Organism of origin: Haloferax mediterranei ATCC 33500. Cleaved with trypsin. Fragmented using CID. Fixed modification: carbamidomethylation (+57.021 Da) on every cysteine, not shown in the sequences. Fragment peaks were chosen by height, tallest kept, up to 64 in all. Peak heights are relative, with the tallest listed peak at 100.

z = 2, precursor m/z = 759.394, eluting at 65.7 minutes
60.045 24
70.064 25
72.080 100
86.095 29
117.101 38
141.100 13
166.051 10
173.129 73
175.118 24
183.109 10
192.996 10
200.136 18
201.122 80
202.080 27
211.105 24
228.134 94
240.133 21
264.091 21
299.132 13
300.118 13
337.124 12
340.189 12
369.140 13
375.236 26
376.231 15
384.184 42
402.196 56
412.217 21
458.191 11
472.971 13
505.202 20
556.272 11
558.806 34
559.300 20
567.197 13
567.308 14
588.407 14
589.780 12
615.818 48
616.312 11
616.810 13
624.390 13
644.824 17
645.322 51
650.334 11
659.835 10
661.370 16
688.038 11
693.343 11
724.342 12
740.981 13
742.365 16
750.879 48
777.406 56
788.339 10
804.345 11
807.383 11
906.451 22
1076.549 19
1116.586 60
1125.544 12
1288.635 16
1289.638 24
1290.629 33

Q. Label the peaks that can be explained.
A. y1 (175.118), y3 (375.236), y7 (777.406), y8 (906.451), y10 (1116.586), y10 2+ (558.806), y11 2+ (615.818), b2 (201.122), b4 (402.196), y12-H2O 2+ (650.334), b2-H2O (183.109), b4-H2O (384.184), b7-NH3 (724.342), b11-H2O (1125.544), a1 (60.045), a2 (173.129), p-NH3 2+ (750.879), int(SN) (202.080), int(SNP) (299.132), int(LSNP) (412.217), immonium P (70.064), immonium V (72.080), immonium L/I (86.095)

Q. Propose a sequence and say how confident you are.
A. SLSNPLETDSVSLR [very strong]

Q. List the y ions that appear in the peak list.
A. y1, y3, y7, y8, y10 and y11.

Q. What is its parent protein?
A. Uncharacterized protein (HFX_1054, I3R3G0), residues 153 to 166.